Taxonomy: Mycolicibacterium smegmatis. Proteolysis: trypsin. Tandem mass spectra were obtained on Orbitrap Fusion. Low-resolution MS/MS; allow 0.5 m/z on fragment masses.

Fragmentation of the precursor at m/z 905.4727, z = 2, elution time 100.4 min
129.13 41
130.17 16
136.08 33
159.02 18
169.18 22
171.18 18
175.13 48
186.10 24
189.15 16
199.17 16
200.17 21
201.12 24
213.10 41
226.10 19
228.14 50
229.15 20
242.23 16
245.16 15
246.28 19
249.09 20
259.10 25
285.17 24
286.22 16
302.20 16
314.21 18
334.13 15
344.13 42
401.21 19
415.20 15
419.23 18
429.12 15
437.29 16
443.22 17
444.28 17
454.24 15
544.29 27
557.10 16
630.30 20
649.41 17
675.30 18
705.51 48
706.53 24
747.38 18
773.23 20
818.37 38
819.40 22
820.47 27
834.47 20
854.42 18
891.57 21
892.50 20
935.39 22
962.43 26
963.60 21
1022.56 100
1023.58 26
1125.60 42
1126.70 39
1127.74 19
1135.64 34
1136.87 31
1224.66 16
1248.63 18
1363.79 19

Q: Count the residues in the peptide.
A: Length: 16 residues.

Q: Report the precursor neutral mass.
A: First m/z − 1.00728, then × 2: 1808.931 Da.

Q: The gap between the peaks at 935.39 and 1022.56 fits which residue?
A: Measured gap 87.17 versus residue mass 87.03: a match to serine (S).

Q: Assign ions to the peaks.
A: y9 (1022.56), y1 (175.13), y10 (1135.64), imm. Y (136.08), b5-H2O (544.29), y9 M+1 (1023.58), b2-H2O (259.10), y8 (935.39), y7 (834.47), a2 (249.09), y12 (1363.79), a4 or y3-H2O (419.23), y11 (1248.63), b6 (675.30), y6 (747.38), y3 (437.29), b4-H2O (429.12), b3 (334.13)

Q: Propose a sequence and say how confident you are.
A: EFGLDLISTSPNVVYR - 99%

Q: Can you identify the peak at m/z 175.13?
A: Ion: y1. m/z: 175.13. Corresponds to the last residue (R), charge 1+.

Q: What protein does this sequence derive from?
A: Elongation factor 4 (lepA, I7G5I5), residues 413 to 428.

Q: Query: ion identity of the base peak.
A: The peak at m/z 1022.56 is assigned to y9, which represents the last 9 residues (STSPNVVYR), charge 1+.